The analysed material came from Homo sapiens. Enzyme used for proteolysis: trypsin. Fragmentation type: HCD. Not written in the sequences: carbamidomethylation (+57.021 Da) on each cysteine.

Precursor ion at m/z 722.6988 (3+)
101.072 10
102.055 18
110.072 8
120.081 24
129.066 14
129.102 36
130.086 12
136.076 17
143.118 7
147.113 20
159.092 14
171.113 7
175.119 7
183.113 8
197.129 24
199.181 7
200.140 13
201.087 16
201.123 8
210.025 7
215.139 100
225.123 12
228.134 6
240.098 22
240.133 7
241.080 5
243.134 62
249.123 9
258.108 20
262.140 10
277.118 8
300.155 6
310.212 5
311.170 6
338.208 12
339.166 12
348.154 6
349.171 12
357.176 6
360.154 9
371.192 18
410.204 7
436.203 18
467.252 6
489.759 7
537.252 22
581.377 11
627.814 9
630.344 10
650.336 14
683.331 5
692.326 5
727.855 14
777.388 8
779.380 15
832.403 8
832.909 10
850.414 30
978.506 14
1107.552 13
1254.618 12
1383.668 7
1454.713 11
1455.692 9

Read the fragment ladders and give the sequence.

The 3+ precursor at m/z 722.6988 corresponds to a neutral mass of 2165.075 Da.

Starting from water plus a proton (19.018), the y series reads from the C-terminus:
y1 147.113: +128.095 = K
y2 262.140: +115.027 = a gap consistent with D
y3 349.171: +87.031 = S
y4 436.203: +87.032 = S
y5 537.252: +101.049 = T
y6 650.336: +113.084 = L/I
y7 779.380: +129.044 = E
y8 850.414: +71.034 = A
y9 978.506: +128.092 = K
y10 1107.552: +129.046 = E
y11 1254.618: +147.066 = F
y12 1383.668: +129.050 = E
MH+ exceeds the last y ion by 782.41, corresponding to an open gap

These singly charged ions give only part of the sequence: [gap 782.41]EFEKAELTSS[gap 115.027]K. L = Leu or Ile.

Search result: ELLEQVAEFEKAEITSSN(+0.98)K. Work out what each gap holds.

782.41 Da is ELLEQVA, whose residues add up to 782.417.
115.027 Da is N(+0.98), whose residues add up to 115.027.
Its calculated mass is 2165.074 Da, and the precursor gives 2165.075.

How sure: firm
Peak identities:
215.139  a(2)
243.134  b(2)
129.102  y(1)-H2O
850.414  y(8)
120.081  imm F
240.098  internal EQ-H2O
537.252  y(5)
258.108  internal EQ
147.113  y(1)
436.203  y(4)
371.192  internal LEQ
102.055  a(1)
201.087  internal AE
779.380  y(7)
978.506  y(9)
727.855  y(13) 2+
650.336  y(6)
200.140  internal KA
1107.552  y(10)
339.166  internal EQV-H2O
1254.618  y(11)
130.086  y(1)-NH3
225.123  b(2)-H2O
338.208  b(3)-H2O
349.171  y(3)
832.909  y(15)-NH3 2+
101.072  imm Q
262.140  y(2)
249.123  internal EF-CO
627.814  y(11) 2+
277.118  internal EF
777.388  y(14) 2+
832.403  y(8)-H2O
1383.668  y(12)
143.118  internal VA-CO
171.113  internal VA
489.759  y(9) 2+
228.134  internal QV
357.176  internal EQV
467.252  b(4)-H2O
300.155  internal VAE
348.154  internal AEF
683.331  y(12)-H2O 2+